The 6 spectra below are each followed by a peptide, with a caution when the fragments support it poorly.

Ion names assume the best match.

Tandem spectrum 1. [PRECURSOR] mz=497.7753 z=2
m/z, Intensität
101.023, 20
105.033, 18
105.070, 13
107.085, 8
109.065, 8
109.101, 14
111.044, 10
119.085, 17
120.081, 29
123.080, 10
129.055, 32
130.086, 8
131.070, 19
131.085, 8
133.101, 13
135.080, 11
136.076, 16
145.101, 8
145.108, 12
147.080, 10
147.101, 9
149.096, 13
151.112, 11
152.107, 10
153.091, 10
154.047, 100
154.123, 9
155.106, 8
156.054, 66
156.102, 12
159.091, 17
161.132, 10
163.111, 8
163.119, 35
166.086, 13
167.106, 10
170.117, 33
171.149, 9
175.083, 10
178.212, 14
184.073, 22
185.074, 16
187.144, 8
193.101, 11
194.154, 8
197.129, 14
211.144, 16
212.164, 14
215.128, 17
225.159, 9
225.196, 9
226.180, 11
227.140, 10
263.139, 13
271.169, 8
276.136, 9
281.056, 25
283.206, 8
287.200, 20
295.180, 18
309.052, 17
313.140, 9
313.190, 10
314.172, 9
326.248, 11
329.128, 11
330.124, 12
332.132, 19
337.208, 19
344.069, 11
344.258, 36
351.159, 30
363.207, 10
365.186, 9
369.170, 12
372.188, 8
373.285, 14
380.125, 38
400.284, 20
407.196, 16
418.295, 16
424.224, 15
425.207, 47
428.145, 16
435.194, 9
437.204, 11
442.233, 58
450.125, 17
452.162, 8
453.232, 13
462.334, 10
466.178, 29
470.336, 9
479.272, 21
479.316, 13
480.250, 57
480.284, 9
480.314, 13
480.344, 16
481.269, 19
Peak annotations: no ion series assigned
Top hit: no peptide assigned

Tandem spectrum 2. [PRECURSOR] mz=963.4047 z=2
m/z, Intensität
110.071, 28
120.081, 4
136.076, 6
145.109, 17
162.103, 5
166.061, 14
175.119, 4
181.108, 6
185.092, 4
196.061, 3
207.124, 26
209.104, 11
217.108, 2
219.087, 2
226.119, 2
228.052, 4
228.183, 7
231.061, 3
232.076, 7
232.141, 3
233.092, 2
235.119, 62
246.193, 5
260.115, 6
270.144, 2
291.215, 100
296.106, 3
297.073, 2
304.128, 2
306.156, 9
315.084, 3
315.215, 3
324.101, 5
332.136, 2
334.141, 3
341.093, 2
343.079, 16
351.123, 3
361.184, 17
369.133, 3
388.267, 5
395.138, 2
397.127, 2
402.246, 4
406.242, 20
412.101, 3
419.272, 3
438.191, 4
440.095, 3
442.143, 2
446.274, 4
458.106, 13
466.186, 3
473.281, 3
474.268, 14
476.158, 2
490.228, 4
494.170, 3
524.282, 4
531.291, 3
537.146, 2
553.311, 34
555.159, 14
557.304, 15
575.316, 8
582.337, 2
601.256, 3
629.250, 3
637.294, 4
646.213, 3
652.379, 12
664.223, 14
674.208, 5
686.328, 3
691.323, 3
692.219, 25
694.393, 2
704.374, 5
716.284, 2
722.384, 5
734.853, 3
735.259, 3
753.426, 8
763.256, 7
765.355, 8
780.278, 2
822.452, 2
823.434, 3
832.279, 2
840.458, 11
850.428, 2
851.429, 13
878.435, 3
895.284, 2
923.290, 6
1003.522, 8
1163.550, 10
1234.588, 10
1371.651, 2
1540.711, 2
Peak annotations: no ion series assigned
Top hit: unknown

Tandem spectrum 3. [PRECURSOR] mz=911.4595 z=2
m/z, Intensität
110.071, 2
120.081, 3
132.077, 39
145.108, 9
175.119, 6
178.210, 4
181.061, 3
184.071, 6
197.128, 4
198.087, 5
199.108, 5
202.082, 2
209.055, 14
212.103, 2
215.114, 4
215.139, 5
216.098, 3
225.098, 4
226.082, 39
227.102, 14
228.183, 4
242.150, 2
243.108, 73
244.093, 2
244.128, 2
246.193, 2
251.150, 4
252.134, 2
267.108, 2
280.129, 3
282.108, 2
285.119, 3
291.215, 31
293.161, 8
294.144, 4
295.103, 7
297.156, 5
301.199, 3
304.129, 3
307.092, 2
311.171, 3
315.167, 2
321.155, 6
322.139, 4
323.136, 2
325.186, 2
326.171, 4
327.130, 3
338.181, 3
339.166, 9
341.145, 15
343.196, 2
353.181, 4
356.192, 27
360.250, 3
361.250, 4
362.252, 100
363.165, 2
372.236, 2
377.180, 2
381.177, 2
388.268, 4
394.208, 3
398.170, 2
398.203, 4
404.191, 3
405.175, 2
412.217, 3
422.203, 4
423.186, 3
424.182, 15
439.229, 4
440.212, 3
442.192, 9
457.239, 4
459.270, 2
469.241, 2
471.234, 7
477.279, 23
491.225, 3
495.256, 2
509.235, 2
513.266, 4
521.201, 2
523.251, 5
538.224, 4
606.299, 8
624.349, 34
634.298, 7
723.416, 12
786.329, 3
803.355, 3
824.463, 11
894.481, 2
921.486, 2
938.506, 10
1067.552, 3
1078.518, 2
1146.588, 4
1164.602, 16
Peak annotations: no ion series assigned
Top hit: unidentified

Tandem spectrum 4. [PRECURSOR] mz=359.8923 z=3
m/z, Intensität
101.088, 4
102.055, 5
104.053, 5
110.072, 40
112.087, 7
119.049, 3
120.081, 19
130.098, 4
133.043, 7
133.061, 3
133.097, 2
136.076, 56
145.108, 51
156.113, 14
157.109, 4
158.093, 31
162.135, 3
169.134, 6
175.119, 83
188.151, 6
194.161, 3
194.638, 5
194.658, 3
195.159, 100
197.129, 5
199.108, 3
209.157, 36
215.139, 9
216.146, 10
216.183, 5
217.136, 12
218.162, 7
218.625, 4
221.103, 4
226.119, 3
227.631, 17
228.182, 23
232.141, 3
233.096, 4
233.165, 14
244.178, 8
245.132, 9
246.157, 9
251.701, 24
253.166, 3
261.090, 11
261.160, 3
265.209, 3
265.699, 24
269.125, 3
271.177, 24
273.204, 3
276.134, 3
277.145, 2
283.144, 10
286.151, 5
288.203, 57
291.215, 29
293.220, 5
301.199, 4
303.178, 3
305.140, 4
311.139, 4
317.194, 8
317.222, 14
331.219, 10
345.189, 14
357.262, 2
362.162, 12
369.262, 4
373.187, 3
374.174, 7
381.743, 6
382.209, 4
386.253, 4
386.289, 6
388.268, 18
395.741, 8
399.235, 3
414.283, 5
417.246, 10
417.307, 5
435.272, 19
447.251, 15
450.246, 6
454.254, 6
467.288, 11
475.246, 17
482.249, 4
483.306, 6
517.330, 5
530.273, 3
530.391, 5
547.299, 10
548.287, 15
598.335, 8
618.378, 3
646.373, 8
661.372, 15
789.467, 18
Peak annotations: no ion series assigned
Top hit: unknown

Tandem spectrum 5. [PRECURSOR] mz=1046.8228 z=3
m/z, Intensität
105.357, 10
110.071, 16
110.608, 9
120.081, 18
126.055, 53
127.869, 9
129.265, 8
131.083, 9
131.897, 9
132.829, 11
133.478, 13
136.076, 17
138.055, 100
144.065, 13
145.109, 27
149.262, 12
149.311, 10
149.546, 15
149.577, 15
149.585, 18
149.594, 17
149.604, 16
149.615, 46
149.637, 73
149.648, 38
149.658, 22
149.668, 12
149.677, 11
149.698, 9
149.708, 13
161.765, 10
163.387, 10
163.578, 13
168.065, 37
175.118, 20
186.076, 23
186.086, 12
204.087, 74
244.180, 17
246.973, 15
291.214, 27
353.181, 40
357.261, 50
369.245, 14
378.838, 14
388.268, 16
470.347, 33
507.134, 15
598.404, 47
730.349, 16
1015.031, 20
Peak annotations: no ion series assigned
Top hit: no reliable match

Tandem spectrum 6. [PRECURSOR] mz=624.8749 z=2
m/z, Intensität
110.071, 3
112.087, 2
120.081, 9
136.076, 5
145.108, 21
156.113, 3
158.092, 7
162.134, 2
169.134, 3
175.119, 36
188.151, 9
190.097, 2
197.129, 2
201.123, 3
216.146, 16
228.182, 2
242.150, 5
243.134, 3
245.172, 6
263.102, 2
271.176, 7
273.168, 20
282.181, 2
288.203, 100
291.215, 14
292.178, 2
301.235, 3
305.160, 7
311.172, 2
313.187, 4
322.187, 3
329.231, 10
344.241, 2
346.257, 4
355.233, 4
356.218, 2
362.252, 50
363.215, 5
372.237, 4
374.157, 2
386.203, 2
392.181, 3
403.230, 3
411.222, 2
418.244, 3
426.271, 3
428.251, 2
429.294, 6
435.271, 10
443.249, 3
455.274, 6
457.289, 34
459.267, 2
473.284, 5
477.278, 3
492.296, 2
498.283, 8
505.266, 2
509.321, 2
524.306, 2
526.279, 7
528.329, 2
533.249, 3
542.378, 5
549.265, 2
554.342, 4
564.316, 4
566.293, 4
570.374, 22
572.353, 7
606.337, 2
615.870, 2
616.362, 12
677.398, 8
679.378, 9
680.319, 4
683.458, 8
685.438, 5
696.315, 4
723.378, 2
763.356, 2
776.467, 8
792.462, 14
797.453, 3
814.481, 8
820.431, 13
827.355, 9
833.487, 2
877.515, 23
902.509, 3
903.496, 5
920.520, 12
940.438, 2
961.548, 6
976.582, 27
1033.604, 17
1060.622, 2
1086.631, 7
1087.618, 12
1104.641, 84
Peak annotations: 175.119: y1, 288.203: y2, 403.230: y3, 566.293: y4, 679.378: y5, 792.462: y6, 920.520: y7, 1033.604: y8, 216.146: b1, 329.231: b2, 457.289: b3, 570.374: b4, 683.458: b5, 961.548: b7, 158.092: y1-NH3, 271.176: y2-NH3, 386.203: y3-NH3, 549.265: y4-NH3, 902.509: y7-H2O, 903.496: y7-NH3, 188.151: a1, 301.235: a2, 429.294: a3, 542.378: a4, 615.870: parent-H2O++, 616.362: parent-NH3++, 242.150: internal LQ, 355.233: internal LQL, 392.181: internal LYD, 505.266: internal LLYD, 112.087: Imm-R-NH3, 136.076: Imm-Y, 145.108: whole tag
Top hit: [iTRAQ4plex]-ALQLLYDLR [98%]
Elemental formula: C55[13C]3H97N14[15N]O15

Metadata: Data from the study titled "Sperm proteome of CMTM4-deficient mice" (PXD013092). Derived from Mus musculus. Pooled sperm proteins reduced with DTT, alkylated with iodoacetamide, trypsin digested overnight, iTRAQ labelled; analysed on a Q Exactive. Sample details: material: sperm; itraq mix: Cmtm4 knockout and wild type. Digest: trypsin. Instrument | Q Exactive.